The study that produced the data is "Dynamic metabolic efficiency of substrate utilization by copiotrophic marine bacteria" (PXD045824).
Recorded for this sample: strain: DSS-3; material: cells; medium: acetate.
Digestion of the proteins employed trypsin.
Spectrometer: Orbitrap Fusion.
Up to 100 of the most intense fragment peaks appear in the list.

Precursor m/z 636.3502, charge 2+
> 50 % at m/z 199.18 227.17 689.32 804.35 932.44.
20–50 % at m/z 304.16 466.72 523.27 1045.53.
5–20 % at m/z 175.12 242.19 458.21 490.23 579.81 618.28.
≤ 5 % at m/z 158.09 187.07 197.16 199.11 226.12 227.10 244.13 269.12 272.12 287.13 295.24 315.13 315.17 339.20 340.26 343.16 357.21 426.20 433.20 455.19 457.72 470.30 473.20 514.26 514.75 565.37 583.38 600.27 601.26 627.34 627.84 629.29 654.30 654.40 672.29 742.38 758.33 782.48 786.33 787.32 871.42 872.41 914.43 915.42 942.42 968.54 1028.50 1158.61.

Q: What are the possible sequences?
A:
1) LLIKDAQGEER: 99%

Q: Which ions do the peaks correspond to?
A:
ion	m/z
y1-NH3+	158.09
y1+	175.12
internal-DA	187.07
a2+	199.18
b2+	227.17
internal-IK	242.19
internal-KD	244.13
y2-NH3+	287.13
y2+	304.16
internal-DAQ	315.13
internal-KDA	315.17
b3+	340.26
internal-IKD	357.21
y3+	433.20
y8-H2O++	457.72
y8-NH3++	458.21
y8++	466.72
internal-LIKD	470.30
y4-NH3+	473.20
y4+	490.23
y9-H2O++	514.26
y9-NH3++	514.75
y9++	523.27
b5-H2O+	565.37
y10++	579.81
b5+	583.38
y5-H2O+	600.27
y5-NH3+	601.26
y5+	618.28
p-H2O++	627.34
p-H2O++ isotope	627.84
y6-NH3+	672.29
y6+	689.32
b7+	782.48
y7-H2O+	786.33
y7-NH3+	787.32
y7+	804.35
y8-H2O+	914.43
y8-NH3+	915.42
y8+	932.44
b9+	968.54
y9-NH3+	1028.50
y9+	1045.53
y10+	1158.61

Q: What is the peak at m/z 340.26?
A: m/z: 340.26 | Ion: b3+ | Description: the first 3 residues (LLI), charge 1+

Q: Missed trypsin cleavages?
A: Missed cleavage count: 1; located after K4.